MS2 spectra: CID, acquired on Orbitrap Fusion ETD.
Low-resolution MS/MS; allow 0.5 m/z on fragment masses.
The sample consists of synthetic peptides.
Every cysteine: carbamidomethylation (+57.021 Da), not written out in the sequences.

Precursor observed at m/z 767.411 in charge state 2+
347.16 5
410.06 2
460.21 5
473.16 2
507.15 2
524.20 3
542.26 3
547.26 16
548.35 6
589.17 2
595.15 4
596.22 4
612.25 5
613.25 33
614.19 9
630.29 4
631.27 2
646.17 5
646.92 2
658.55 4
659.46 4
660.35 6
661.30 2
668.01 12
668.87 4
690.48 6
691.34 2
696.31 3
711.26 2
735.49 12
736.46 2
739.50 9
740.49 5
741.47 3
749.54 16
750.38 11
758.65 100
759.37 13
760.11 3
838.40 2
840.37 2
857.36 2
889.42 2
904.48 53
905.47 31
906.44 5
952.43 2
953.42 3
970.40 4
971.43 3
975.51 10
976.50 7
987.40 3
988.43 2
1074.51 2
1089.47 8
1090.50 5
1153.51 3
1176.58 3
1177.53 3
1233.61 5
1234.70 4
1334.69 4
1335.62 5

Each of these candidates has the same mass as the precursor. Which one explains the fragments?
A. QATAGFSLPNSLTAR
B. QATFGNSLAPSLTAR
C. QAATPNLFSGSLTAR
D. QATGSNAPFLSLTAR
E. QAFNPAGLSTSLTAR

Final answer: D, QATGSNAPFLSLTAR. For the b and y ions, the match counts are 10 for A, 8 for B, 10 for C, 15 for D and 10 for E.

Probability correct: 0.90
Peak identities:
* 347.16 = y3
* 460.21 = y4
* 542.26 = b6-NH3
* 547.26 = y5
* 548.35 = y5 isotope
* 612.25 = b7-H2O
* 613.25 = b7-NH3
* 614.19 = b7-NH3 isotope
* 630.29 = b7
* 631.27 = b7 isotope
* 660.35 = y6
* 661.30 = y6 isotope
* 668.01 = y13++
* 758.65 = parent-H2O++
* 759.37 = parent-NH3++
* 857.36 = b9-NH3
* 904.48 = y8
* 905.47 = y8 isotope
* 970.40 = b10-NH3
* 971.43 = b10-NH3 isotope
* 975.51 = y9
* 976.50 = y9 isotope
* 987.40 = b10
* 988.43 = b10 isotope
* 1074.51 = b11
* 1089.47 = y10
* 1090.50 = y10 isotope
* 1176.58 = y11
* 1233.61 = y12
* 1234.70 = y12 isotope
* 1334.69 = y13